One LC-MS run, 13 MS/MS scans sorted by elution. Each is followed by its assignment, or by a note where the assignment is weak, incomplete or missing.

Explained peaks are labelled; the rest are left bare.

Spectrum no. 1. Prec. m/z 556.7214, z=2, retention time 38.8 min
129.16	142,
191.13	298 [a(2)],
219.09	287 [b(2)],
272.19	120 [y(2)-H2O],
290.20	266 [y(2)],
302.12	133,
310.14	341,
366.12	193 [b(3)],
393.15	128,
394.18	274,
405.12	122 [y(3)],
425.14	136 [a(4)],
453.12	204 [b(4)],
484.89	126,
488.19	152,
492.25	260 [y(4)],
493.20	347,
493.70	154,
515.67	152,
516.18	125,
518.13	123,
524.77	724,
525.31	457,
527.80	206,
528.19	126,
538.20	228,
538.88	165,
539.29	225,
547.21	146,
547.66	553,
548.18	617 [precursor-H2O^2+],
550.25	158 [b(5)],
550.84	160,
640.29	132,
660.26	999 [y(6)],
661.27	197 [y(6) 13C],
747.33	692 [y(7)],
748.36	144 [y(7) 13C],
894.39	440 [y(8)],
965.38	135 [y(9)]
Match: M(ox)AM(ox)SPASDDR (prob. 99%)

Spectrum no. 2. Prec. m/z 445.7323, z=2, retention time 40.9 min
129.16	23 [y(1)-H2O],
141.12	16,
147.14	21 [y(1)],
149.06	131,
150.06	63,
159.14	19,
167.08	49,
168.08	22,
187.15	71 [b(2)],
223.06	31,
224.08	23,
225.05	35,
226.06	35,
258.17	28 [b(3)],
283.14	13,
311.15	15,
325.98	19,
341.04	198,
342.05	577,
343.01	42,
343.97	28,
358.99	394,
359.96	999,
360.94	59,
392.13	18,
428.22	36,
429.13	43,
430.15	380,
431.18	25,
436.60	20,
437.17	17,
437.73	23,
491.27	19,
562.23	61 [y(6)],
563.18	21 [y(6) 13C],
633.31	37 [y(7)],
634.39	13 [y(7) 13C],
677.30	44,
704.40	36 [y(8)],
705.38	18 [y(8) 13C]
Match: ADAAAVSASK (prob. 90%)

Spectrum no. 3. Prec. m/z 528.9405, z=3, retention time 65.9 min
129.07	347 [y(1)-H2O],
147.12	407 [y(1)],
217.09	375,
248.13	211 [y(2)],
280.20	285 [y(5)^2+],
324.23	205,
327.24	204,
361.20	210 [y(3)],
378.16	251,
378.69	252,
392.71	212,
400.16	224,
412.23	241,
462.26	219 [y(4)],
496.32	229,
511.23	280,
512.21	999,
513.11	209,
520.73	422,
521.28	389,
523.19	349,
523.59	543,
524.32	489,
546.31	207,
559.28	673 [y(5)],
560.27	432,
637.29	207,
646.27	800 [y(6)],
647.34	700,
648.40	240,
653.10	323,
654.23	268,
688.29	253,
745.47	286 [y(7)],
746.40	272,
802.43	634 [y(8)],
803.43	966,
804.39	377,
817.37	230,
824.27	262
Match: QQHM(ox)ELGVSPTITK (prob. 99%)

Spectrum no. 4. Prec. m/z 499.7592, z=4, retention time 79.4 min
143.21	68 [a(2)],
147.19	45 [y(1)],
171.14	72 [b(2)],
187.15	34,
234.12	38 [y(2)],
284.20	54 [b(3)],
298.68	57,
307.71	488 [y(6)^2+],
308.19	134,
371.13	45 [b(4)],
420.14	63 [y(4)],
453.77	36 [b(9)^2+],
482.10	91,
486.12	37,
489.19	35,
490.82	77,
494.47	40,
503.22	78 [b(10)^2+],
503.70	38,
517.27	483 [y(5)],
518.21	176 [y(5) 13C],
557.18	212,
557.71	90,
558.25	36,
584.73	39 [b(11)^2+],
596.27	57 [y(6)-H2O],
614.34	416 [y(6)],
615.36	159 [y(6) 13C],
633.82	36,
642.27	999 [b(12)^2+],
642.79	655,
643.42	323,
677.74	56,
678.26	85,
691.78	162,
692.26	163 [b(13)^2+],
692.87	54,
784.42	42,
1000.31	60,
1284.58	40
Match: GLLSSSHHSVYDVPPSVSK (prob. 99%)

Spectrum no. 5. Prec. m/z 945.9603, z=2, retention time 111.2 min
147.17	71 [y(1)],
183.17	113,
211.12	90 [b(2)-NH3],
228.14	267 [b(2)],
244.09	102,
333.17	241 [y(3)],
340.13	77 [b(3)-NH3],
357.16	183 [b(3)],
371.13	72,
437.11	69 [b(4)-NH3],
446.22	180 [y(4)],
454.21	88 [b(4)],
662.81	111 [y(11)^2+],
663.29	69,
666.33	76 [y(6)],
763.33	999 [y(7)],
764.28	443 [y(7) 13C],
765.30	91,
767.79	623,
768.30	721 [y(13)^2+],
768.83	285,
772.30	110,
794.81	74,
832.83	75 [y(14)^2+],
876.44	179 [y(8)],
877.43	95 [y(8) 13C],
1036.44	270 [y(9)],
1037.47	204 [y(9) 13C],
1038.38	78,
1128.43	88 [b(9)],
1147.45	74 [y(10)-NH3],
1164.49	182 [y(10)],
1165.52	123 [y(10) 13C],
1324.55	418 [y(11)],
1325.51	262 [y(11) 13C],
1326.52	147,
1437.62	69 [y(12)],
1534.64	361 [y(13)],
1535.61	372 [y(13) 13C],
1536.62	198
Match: INEPIC(cam)QC(cam)LPGYLGEK (prob. 99%)

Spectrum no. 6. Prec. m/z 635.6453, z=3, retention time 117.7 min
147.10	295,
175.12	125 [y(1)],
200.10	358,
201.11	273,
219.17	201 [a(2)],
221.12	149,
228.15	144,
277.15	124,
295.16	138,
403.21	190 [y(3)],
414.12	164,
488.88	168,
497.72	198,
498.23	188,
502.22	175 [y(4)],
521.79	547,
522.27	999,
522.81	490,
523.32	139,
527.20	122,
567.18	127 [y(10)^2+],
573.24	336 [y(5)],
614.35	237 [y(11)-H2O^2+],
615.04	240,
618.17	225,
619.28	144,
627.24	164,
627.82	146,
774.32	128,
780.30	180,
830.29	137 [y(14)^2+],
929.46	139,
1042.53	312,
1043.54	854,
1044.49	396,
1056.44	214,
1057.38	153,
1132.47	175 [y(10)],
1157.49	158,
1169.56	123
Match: VFEFHLPAEDM(ox)AVIDR (prob. 90%)

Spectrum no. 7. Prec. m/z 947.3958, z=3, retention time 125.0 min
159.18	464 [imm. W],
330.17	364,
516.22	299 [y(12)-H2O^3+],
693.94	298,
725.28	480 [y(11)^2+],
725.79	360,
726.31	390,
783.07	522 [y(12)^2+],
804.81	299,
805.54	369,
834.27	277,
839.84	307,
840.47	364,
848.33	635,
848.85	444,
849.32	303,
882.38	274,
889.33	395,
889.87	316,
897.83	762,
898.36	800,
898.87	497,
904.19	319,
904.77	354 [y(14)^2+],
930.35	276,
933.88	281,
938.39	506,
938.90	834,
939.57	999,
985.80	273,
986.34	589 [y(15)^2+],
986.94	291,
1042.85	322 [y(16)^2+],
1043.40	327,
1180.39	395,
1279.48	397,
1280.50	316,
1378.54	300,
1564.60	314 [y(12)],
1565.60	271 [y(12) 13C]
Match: YGYNC(cam)VIYGWDPTC(cam)M(ox)M(ox)GHEWIR (prob. 60%)

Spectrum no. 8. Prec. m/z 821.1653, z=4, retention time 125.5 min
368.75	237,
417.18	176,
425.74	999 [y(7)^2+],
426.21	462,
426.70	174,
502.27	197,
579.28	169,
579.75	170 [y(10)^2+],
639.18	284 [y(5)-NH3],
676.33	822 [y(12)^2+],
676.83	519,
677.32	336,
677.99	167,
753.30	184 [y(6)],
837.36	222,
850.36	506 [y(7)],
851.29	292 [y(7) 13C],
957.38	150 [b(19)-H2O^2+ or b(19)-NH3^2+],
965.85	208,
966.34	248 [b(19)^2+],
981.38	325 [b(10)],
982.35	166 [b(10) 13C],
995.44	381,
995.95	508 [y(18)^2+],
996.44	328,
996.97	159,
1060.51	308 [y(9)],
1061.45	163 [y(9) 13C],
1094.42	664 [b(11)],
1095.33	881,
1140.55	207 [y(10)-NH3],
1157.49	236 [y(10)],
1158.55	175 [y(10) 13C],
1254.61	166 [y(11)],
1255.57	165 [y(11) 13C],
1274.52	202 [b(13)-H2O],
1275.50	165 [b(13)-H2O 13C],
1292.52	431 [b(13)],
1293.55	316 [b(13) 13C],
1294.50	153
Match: GSSIHSGPEELPTPPEPAFPPPPLPPWASHR (prob. 90%)

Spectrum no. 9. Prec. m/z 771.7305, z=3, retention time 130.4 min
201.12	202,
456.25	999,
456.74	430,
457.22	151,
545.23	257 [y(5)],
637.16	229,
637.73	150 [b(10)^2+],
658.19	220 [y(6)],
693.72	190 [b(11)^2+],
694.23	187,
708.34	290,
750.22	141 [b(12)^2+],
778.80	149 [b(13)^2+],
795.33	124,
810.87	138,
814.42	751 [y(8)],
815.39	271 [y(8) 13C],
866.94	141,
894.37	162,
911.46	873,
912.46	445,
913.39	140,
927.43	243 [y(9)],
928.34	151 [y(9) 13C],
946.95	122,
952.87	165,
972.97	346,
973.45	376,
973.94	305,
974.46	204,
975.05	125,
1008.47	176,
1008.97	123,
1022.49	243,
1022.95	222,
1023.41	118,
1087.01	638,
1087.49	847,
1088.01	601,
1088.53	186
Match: KLEEHNEDDYLLGVLGEALR (prob. 90%)

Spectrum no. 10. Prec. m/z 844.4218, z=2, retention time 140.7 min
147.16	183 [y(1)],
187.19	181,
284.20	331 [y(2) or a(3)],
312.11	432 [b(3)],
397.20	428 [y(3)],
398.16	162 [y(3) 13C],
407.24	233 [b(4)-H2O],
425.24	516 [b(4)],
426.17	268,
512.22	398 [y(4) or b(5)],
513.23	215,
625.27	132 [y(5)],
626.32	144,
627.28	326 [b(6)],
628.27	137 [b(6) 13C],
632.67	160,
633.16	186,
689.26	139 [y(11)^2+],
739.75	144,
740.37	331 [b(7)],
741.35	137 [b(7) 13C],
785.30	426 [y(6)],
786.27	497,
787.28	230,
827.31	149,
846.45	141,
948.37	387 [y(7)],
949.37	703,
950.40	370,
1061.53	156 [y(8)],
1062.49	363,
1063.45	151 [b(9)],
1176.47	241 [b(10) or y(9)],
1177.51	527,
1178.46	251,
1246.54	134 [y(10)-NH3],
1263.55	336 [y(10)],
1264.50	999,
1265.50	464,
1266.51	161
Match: (pyro)-QVTLSDLYC(cam)LDLHK (prob. 99%)

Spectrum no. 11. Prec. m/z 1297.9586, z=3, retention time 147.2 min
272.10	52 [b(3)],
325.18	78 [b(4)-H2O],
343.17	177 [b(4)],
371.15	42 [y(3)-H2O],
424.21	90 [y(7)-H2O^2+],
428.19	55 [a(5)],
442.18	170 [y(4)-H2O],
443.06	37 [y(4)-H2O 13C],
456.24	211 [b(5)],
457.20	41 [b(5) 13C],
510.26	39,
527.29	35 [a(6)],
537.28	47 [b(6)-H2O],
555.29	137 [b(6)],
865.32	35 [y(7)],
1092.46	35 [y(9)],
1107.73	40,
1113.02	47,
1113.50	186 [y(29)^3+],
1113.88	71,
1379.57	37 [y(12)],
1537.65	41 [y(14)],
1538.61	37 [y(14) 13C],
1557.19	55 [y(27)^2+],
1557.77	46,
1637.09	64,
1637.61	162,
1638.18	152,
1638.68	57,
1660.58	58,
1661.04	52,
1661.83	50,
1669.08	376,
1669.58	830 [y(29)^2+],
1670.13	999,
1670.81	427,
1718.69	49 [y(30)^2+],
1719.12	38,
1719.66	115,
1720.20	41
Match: AISALVPQGGPVLC(cam)RDEM(ox)EEWSASEANLFEEALEK (prob. 90%)

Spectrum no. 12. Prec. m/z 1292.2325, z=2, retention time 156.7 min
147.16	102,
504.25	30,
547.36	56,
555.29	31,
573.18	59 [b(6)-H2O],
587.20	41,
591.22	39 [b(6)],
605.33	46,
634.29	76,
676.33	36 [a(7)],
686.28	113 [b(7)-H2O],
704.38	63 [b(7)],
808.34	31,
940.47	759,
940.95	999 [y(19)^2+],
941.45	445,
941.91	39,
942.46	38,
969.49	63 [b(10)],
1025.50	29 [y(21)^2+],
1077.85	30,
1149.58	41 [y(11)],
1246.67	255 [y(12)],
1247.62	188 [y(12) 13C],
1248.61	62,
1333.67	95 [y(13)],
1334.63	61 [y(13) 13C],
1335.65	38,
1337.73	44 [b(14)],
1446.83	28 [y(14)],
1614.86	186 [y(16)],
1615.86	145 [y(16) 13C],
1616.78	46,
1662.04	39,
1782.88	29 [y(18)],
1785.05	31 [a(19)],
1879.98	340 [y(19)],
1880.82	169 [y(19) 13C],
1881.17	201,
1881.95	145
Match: TVFVSGLPPAPALSPPPPSLDLAALR (prob. 90%)

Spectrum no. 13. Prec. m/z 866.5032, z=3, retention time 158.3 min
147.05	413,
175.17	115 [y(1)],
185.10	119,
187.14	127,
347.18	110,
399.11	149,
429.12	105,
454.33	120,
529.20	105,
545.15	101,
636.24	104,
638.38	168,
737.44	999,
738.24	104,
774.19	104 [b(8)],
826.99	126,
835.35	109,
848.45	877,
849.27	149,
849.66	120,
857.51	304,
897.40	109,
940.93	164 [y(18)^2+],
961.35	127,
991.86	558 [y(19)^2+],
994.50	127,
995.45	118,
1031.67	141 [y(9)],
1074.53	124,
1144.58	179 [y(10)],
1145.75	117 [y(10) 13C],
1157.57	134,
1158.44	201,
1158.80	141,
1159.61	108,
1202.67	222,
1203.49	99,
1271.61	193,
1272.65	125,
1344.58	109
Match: LGGEC(cam)VTGPVGLLSILSPHPLVLIR (prob. 90%)

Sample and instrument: The sample comes from Mus musculus. Peptides were produced with trypsin as the protease. Recorded with HCD fragmentation (instrument: Orbitrap Fusion Lumos). Fragments were measured at unit resolution, so match them within 0.5 m/z.